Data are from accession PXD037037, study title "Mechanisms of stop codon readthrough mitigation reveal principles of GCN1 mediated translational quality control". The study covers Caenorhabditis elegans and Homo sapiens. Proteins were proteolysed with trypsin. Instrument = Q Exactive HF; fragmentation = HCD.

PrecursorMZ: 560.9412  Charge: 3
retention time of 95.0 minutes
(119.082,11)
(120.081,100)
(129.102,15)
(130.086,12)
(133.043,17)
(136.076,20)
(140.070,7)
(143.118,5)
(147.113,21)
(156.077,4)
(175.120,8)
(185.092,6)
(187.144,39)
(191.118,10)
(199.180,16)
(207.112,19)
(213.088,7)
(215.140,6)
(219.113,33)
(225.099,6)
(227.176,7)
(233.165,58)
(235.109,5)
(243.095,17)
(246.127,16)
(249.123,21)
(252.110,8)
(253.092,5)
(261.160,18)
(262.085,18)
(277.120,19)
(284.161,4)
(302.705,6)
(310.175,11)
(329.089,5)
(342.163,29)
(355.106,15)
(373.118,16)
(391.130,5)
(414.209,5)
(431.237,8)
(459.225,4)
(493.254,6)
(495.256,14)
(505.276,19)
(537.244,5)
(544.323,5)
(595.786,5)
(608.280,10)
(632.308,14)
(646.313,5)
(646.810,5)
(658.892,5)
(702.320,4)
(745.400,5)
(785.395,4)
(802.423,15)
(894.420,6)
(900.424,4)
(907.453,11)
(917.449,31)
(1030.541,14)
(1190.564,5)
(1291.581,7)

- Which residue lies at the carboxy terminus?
  K, lysine.

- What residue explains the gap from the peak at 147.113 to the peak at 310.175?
  The gap equals 163.062 and corresponds to tyrosine (Y), which has a residue mass of 163.063.

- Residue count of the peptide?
  14 residues long.

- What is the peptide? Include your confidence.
  IFETC[Carbamidomethyl]IDGLHNAYK [secure]

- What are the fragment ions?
  120.081 is imm(F), 129.102 is y1-H2O+, 130.086 is y1-NH3+, 133.043 is imm(C(cam)), 136.076 is imm(Y), 147.113 is y1+, 207.112 is AY-CO internal, 233.165 is a2+, 235.109 is AY internal, 249.123 is FE-CO internal, 252.110 is HN internal, 261.160 is b2+, 262.085 is TC[Carbamidomethyl] internal, 277.120 is FE internal, 310.175 is y2+, 373.118 is ETC[Carbamidomethyl]-H2O internal, 391.130 is ETC[Carbamidomethyl] internal, 459.225 is y8++, 495.256 is y4+, 595.786 is y10++, 646.313 is y11++, 646.810 is y11++ iso1, 702.320 is y12-NH3++, 745.400 is y6+, 785.395 is y7-NH3+, 802.423 is y7+, 900.424 is y8-NH3+, 917.449 is y8+, 1030.541 is y9+, 1190.564 is y10+

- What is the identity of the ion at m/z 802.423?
  Peak m/z 802.423 -> y7+: the last 7 residues (GLHNAYK), charge 1+.